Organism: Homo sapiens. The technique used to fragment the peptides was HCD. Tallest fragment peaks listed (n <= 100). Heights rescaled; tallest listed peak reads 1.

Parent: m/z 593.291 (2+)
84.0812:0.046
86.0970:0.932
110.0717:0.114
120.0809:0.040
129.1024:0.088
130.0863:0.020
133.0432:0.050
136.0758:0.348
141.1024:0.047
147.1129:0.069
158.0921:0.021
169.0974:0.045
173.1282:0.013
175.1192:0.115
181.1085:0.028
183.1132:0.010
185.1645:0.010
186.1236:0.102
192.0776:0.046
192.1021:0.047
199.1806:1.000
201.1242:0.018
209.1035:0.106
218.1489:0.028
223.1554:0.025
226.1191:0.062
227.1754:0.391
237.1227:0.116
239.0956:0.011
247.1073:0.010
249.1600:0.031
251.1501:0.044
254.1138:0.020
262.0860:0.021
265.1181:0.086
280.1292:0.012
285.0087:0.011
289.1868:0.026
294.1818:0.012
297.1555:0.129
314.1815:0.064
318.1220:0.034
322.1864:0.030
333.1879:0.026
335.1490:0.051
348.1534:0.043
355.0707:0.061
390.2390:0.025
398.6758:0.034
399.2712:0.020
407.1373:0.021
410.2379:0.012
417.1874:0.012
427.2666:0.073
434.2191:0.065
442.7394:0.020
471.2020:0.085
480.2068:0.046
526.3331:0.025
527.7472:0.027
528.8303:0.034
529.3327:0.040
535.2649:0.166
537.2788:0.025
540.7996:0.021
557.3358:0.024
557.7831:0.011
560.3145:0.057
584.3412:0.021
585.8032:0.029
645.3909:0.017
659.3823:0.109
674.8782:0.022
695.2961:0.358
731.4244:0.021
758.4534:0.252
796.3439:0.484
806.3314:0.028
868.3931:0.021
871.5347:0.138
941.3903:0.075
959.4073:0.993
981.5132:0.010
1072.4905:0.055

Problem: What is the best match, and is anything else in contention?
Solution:
* LIYTC(+57.02)TVC(+57.02)R (high)

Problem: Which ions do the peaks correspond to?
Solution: 86.0970 -> L/I immonium; 133.0432 -> C(cam) immonium; 136.0758 -> Y immonium; 158.0921 -> y1-17; 173.1282 -> int TV-28; 175.1192 -> y1; 183.1132 -> int TV-18; 199.1806 -> a2; 201.1242 -> int TV; 227.1754 -> b2; 237.1227 -> int YT-28; 247.1073 -> int YT-18; 262.0860 -> int TC(+57.02); 265.1181 -> int YT; 318.1220 -> y2-17; 335.1490 -> y2; 348.1534 -> y5^2+; 390.2390 -> b3; 398.6758 -> y6^2+; 417.1874 -> y3-17; 434.2191 -> y3; 471.2020 -> y7-18^2+; 480.2068 -> y7^2+; 527.7472 -> y8-18^2+; 535.2649 -> y4; 695.2961 -> y5; 796.3439 -> y6; 941.3903 -> y7-18; 959.4073 -> y7; 1072.4905 -> y8

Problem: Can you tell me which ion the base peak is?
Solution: You are looking at a2 at m/z 199.1806, which corresponds to the first 2 residues (LI), charge 1+, minus CO.

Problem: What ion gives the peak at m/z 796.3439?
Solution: The peak at m/z 796.3439 is the ion y6, which here means the last 6 residues (TCTVCR), charge 1+.

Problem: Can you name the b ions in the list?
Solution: b2 and b3.

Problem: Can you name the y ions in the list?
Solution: y1, y2, y3, y4, y5, y6, y7 and y8.